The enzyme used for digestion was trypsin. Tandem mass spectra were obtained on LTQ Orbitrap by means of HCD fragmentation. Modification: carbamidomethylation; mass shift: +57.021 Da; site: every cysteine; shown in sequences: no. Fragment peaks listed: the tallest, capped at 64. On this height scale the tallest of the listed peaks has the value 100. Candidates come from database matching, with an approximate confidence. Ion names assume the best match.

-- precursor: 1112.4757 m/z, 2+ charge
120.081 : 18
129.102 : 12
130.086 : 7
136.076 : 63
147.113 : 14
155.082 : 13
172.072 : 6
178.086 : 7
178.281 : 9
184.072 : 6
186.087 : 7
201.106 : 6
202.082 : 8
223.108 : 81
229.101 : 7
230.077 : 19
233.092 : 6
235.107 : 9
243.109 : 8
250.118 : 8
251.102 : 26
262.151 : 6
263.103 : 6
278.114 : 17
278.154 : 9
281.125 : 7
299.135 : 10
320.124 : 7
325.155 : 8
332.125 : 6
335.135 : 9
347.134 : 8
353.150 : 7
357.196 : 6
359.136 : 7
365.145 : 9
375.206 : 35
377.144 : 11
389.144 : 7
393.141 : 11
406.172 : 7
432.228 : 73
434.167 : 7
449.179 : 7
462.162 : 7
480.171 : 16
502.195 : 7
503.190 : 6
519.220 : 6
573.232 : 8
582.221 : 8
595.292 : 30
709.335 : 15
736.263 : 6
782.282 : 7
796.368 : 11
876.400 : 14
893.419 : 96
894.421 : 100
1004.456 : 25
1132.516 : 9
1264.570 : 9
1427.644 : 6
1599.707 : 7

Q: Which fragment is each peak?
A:
y8 13C 894.421
y8 893.419
a2 223.108
y4 432.228
imm. Y 136.076
y3 375.206
y5 595.292
b2 251.102
y9-NH3 1004.456
int. ND 230.077
imm. F 120.081
int. YN 278.114
b4 480.171
y6 709.335
y8-NH3 876.400
y1 147.113
int. GP 155.082
y1-H2O 129.102
int. NDF 377.144
int. YND 393.141
y7 796.368
int. PSN 299.135
b3 365.145
y2 278.154
int. GNY 335.135
y10-NH3 1132.516
int. DF-CO 235.107
int. YN-CO 250.118
int. NQ 243.109
int. SN 202.082
b3-H2O 347.134
int. GNYN 449.179
int. YNQ 406.172
b4-H2O 462.162
int. PSN-H2O 281.125
int. PM 229.101
int. NDFG 434.167
y1-NH3 130.086
int. DFG 320.124
int. PM-CO 201.106
int. PSNYG 519.220
b2-H2O 233.092
int. DF 263.103
int. GN 172.072
y3-H2O 357.196
int. SN-H2O 184.072

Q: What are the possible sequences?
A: SYNDFGNYNQQPSNYGPMK, probability 0.99